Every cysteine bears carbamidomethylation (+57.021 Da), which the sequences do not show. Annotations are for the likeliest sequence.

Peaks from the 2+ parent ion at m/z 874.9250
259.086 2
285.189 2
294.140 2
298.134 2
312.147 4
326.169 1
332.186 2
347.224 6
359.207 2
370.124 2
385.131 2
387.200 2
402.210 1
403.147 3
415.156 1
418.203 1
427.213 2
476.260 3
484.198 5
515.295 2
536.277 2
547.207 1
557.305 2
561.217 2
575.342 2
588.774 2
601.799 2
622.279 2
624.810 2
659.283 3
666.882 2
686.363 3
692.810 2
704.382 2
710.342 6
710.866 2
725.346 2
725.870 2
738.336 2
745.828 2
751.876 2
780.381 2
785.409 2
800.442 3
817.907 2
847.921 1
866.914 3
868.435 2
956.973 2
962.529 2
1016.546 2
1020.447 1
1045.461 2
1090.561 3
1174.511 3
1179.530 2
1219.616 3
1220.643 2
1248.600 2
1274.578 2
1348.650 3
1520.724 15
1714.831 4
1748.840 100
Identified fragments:
mz,ion
347.224,y3
575.342,y5
704.382,y6
1090.561,y9
1219.616,y10
1348.650,y11
710.342,y12++
1520.724,y13
659.283,b6
1045.461,b9
1174.511,b10
686.363,y6-H2O
601.799,y10-NH3++
751.876,y13-H2O++
692.810,b12-H2O++
1748.840,precursor
Candidate peptides:
1. DITAEEEKEEVESLK (prob. 0.99)
PTMs: none
Mass error: -0.5 ppm
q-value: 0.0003
Protein match: Pantothenate kinase 2, mitochondrial (Pank2, Q7M753)
Protein positions: 118-132
Protein's organism: Mus musculus

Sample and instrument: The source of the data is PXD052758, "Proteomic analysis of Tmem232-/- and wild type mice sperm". Origin (species): Mus musculus. Sample conditions: material: sperm from caudal epididymis; time: 8 weeks old; multiplexed genotypes: Tmem232 knockout and wild type. Protein digestion was performed with trypsin. Acquisition instrument: timsTOF Pro. Charge deconvolution was applied to those fragments whose charge was readable.